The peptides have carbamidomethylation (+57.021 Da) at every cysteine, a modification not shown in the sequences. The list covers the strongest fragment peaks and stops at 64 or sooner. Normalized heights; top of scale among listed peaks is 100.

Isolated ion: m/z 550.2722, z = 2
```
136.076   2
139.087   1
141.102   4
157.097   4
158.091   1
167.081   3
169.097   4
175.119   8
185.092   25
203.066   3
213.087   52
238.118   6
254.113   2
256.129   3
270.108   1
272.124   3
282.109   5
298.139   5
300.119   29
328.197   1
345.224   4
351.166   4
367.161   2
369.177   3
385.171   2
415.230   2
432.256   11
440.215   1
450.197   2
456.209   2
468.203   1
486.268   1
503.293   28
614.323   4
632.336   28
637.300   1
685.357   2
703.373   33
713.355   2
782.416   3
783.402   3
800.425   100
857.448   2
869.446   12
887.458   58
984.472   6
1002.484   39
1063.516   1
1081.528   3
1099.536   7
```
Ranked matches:
- DPSPESPSKR (0.80)
- PDSPESPSKR (0.10)
The peaks leave doubt about the order of one residue pair.
Measured neutral mass: 1098.530 Da
Fragment matches, taking the likeliest candidate: y1-NH3 at 158.091; y1 at 175.119; a2 at 185.092; b2 at 213.087; a3 at 272.124; b3-H2O at 282.109; b3 at 300.119; y6-H2O at 685.357; y6 at 703.373; y7-H2O at 782.416; y7-NH3 at 783.402; y7 at 800.425; y8-H2O at 869.446; y8 at 887.458; parent at 1099.536

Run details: Enzyme: trypsin. Acquisition instrument: Orbitrap Fusion Lumos.